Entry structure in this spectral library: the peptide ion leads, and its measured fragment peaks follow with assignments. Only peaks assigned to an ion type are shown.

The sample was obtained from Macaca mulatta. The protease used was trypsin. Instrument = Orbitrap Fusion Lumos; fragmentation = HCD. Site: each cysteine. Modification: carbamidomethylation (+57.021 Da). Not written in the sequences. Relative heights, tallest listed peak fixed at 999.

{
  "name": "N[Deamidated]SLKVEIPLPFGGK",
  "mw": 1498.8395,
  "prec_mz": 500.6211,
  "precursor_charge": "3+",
  "peak_mz": [785.440, 715.416, 672.358, 543.317, 505.278, 408.227, 358.213, 261.156, 253.142, 245.128, 217.134, 211.144, 183.149, 147.113, 129.102],
  "height": [558, 303, 354, 84, 999, 104, 119, 156, 118, 200, 370, 95, 175, 85, 80],
  "annotation": ["b7", "y7", "b6", "b5", "y5", "y4", "y7++", "y3", "y5++", "int PF", "int PF-CO", "int IP", "int IP-CO", "y1", "y1-H2O"]
}
Certainty: 95%

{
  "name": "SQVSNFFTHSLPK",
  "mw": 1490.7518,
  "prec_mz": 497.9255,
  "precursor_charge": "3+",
  "peak_mz": [1177.613, 1091.578, 1090.578, 976.533, 829.460, 694.359, 682.392, 638.843, 589.308, 581.341, 580.796, 580.299, 546.294, 545.790, 488.771, 480.248, 444.283, 415.233, 349.153, 341.696, 301.153, 298.140, 297.158, 283.143, 244.166, 228.137, 226.156, 225.100, 216.099, 202.083, 200.140, 199.072, 198.088, 188.103, 187.108, 159.113, 147.113, 130.087, 129.102],
  "height": [92, 89, 83, 218, 419, 86, 369, 184, 282, 151, 78, 37, 72, 65, 103, 45, 111, 60, 92, 44, 63, 36, 56, 39, 643, 31, 148, 46, 999, 223, 42, 147, 44, 60, 54, 67, 134, 49, 257],
  "annotation": ["y10", "y9 iso1", "y9", "y8", "y7", "y12-NH3++", "y6", "y11++", "y10++", "y5", "y10-NH3++", "y10-H2O++", "y9++ iso1", "y9++", "y8++", "y8-NH3++", "y4", "y7++", "int SNF", "y6++", "int VSN", "b3-NH3", "b3-H2O", "int VSN-H2O", "y2", "int QV", "y2-H2O", "int HS", "b2", "int SN", "int QV-CO", "b2-NH3", "b2-H2O", "a2", "int VS", "int VS-CO", "y1", "y1-NH3", "y1-H2O"]
}
Certainty: 99%

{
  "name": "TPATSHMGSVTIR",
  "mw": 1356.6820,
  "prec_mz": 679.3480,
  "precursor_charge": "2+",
  "peak_mz": [1256.645, 1183.572, 1165.560, 1159.593, 1141.578, 1088.553, 1052.495, 987.505, 951.438, 900.473, 870.382, 852.366, 783.347, 763.414, 726.325, 708.312, 670.345, 632.374, 628.825, 625.276, 619.818, 595.287, 580.299, 577.274, 575.351, 571.292, 567.288, 544.779, 535.769, 494.249, 488.321, 485.250, 476.222, 458.223, 457.185, 450.740, 440.215, 397.184, 389.250, 371.192, 356.138, 353.182, 343.196, 288.203, 271.177, 270.144, 269.107, 252.134, 225.098, 215.137, 199.107, 181.097, 175.118, 173.091, 171.112, 169.096, 155.080, 141.102],
  "height": [25, 31, 31, 653, 61, 665, 53, 947, 37, 889, 29, 25, 37, 999, 109, 35, 426, 963, 840, 49, 132, 88, 310, 136, 86, 83, 94, 301, 49, 121, 58, 27, 39, 52, 32, 382, 143, 26, 94, 152, 36, 121, 45, 33, 41, 347, 23, 324, 68, 25, 341, 31, 268, 25, 263, 85, 37, 39],
  "annotation": ["y12", "b12", "b12-H2O", "y11", "y11-H2O", "y10", "b11-H2O", "y9", "b10-H2O", "y8", "b9", "b9-H2O", "b8", "y7", "b7", "b7-H2O", "prec-H2O++", "y6", "y12++", "int PATSHM", "y12-H2O++", "b6", "y11++", "b6-H2O", "y5", "y11-H2O++", "a6", "y10++", "y10-H2O++", "y9++", "y4", "y9-H2O++", "b10-H2O++", "b5", "int TSHM", "y8++", "b5-H2O", "int ATSH", "y3", "b4", "int SHM", "b4-H2O", "a4", "y2", "y2-NH3", "b3", "int HM", "b3-H2O", "int SH", "int TI", "b2", "b2-H2O", "y1", "int AT", "a2", "int PA", "int AT-H2O", "int PA-CO"]
}
Certainty: 99%

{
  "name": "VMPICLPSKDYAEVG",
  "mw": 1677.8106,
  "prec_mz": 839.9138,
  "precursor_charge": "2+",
  "peak_mz": [1504.740, 1448.710, 1375.686, 1238.575, 1078.525, 965.462, 714.367, 662.318, 484.261, 371.176, 328.166, 313.189, 286.142, 231.117, 203.121, 175.108],
  "height": [184, 263, 222, 393, 218, 836, 231, 424, 731, 999, 171, 188, 140, 401, 689, 415],
  "annotation": ["b13", "y13", "b12", "y11", "y10", "y9", "b6", "int PSKDYA", "int PICL", "int PIC", "b3", "int PSK", "y3-H2O", "b2", "a2", "y2"]
}
Certainty: 99%